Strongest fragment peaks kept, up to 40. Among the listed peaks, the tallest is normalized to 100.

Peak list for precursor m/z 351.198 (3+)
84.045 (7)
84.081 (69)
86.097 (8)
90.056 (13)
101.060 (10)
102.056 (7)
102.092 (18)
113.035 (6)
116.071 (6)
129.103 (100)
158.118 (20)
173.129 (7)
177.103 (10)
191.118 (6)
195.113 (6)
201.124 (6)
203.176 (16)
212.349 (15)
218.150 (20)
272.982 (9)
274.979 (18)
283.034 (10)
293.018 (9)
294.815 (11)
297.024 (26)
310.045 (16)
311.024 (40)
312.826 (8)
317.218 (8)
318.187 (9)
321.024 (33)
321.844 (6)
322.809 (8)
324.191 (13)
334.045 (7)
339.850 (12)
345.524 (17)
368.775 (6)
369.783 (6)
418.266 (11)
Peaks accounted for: 84.081 -> immonium K-NH3; 218.150 -> y2; 345.524 -> precursor-NH3^3+; 90.056 -> y1; 418.266 -> y4; 317.218 -> y3; 84.045 -> immonium E-H2O; 102.056 -> immonium E; 201.124 -> y2-NH3
Matches:
1) KM[+15.9949]TEKTVKA (confidence 90%)
Intensity explained: 25%
Cleavages seen: 4 of 8
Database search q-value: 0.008
Neutral mass: 1050.572 Da

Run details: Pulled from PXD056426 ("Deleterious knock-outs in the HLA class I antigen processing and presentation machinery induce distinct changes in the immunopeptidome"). Sample source (organism): Homo sapiens. Sample details: strain: HAP1; material: cultured cells; extract: HLA class I immunopeptides (W6/32 immunoprecipitation). No digest: the peptides were measured without adding a protease. The fragmentation method was HCD, and the measurements were made on Q Exactive HF.